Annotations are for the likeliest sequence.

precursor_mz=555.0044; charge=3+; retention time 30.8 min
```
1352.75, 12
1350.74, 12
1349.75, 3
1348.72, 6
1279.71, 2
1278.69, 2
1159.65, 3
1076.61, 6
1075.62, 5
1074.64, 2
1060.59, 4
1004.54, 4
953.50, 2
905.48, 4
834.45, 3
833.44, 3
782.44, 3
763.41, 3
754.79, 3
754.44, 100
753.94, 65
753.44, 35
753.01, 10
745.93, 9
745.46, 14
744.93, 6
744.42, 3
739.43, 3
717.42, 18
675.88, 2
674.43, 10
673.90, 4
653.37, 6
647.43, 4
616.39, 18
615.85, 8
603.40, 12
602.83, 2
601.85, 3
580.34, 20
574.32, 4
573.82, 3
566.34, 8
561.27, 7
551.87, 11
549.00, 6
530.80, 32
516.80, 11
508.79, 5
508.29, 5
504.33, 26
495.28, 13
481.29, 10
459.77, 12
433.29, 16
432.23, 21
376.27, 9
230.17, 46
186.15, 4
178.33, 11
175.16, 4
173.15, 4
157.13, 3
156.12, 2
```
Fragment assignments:
- 376.27: y1
- 433.29: y2
- 504.33: y3
- 603.40: y4
- 674.43: y5
- 551.87: y7^2+
- 616.39: y8^2+
- 673.90: y9^2+
- 432.23: b2
- 561.27: b3
- 459.77: b4^2+
- 495.28: b5^2+
- 1060.59: b6
- 530.80: b6^2+
- 1159.65: b7
- 580.34: b7^2+
- 615.85: b8^2+
- 549.00: precursor-18^3+
- 230.17: intact tag
Peptide call: [+229.1629]-SDEK[+229.1629]AAVAGK[+229.1629] (near certain, 99%)
Monoisotopic mass: 1661.9921 Da
Share of listed intensity explained: 39%
Cleavages seen: 9 of 9
Protein's organism: Homo sapiens
Order not shown by the fragments: none

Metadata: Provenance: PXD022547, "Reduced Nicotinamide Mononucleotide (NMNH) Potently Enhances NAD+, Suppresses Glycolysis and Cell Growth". The sample under study is from Homo sapiens. The sample: material: cultured cells. Digestion of the proteins employed trypsin. The peptide ions were fragmented by HCD; the mass spectrometer was Orbitrap Fusion Lumos.